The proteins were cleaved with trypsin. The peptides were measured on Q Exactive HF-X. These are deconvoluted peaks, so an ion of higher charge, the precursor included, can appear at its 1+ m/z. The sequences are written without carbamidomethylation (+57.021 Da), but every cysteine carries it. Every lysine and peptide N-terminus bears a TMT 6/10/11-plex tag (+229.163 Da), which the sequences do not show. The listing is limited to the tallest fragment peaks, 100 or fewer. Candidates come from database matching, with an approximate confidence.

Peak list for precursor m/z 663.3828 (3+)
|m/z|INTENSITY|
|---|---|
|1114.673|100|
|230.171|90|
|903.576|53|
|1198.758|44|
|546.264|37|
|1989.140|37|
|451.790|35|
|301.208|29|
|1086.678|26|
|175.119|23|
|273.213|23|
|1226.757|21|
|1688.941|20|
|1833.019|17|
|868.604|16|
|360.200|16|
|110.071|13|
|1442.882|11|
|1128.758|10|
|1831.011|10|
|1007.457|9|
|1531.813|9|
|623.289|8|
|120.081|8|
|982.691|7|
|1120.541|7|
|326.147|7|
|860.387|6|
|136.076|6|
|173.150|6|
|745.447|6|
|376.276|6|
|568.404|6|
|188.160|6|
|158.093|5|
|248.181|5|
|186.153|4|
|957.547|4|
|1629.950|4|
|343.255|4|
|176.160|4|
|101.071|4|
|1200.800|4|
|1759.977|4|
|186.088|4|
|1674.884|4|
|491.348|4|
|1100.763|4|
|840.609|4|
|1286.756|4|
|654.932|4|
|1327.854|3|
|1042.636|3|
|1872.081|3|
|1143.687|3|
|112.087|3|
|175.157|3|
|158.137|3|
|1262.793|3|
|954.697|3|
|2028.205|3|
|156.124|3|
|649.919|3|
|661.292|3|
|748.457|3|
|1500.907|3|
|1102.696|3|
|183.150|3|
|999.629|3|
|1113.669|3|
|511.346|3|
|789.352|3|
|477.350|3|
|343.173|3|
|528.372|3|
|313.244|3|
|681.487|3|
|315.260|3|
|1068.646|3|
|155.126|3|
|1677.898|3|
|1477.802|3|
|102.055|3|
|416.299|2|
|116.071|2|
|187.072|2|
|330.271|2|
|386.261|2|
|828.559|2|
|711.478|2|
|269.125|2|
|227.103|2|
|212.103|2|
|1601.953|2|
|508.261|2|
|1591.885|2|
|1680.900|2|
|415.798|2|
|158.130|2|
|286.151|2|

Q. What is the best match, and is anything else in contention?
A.
* APLKIFAQDGEGQR	99%

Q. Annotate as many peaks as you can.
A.
101.07  immonium Q
102.06  immonium E
112.09  immonium R-NH3
120.08  immonium F
158.09  y1-NH3
175.12  y1
230.17  cleaved tag
273.21  a1
286.15  y2-NH3
301.21  b1
343.17  y3-NH3
360.20  y3
491.35  b5²⁺
511.35  b3
546.26  y5
568.40  int(PLK)
661.29  y6
681.49  int(PLKI)
789.35  y7
828.56  int(PLKIF)
840.61  a4
860.39  y8
868.60  b4
1007.46  y9
1100.76  a6
1120.54  y10
1128.76  b6
1327.85  b8
1442.88  b9
1477.80  y11

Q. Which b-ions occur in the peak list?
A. b1, b3, b4, b5, b6, b8 and b9.

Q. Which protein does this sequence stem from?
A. Filamin-B (FLNB, O75369), residues 678 to 691.

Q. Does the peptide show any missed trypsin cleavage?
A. Count: 1. Location: after K4.